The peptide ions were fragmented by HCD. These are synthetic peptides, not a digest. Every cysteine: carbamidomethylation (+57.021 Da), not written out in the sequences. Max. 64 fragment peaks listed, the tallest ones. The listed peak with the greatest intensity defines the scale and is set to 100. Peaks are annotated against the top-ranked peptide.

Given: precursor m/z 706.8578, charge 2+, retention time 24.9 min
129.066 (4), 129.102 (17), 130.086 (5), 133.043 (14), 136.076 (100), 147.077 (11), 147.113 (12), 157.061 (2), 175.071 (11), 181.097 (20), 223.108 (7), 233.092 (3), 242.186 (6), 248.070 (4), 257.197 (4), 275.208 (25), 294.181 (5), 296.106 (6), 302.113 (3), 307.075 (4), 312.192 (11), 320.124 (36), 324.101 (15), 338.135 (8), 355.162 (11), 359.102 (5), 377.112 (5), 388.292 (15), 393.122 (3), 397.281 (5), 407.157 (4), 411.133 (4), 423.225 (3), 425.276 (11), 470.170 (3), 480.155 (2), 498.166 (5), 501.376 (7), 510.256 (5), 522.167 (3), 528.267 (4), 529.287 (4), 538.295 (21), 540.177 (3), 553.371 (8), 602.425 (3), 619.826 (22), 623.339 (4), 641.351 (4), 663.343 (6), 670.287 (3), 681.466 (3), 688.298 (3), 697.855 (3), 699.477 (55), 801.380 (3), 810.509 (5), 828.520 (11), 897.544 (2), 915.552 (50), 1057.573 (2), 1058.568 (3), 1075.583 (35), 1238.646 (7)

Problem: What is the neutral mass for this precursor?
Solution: Taking the proton mass 1.00728 off the m/z and then multiplying by 2 gives 1411.701 Da.

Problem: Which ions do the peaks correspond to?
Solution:
147.113 → y1
275.208 → y2
388.292 → y3
501.376 → y4
602.425 → y5
699.477 → y6
828.520 → y7
915.552 → y8
1075.583 → y9
538.295 → y9^2
1238.646 → y10
619.826 → y10^2
663.343 → y11^2
175.071 → b2
338.135 → b3
498.166 → b4
129.102 → y1-H2O
130.086 → y1-NH3
257.197 → y2-H2O
681.466 → y6-H2O
810.509 → y7-H2O
897.544 → y8-H2O
1057.573 → y9-H2O
529.287 → y9-H2O^2
157.061 → b2-H2O
320.124 → b3-H2O
480.155 → b4-H2O
147.077 → a2
470.170 → a4
697.855 → precursor-H2O^2
242.186 → internal LK
248.070 → internal CS
294.181 → internal PTL-H2O
296.106 → internal YC-CO
312.192 → internal PTL
324.101 → internal YC
359.102 → internal CSE-H2O
377.112 → internal CSE
393.122 → internal SYC-H2O
411.133 → internal SYC
425.276 → internal PTLL
540.177 → internal YCSE
553.371 → internal PTLLK
133.043 → immonium C(cam)
136.076 → immonium Y

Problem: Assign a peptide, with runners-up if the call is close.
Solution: SSYCSEPTLLKK - very high, 99%

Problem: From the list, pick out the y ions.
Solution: y1, y2, y3, y4, y5, y6, y7, y8, y9, y10 and y11.

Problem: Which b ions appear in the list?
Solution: b2, b3 and b4.

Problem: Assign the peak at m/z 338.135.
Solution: At m/z 338.135 the ion is b3, which denotes the first 3 residues (SSY), charge 1+.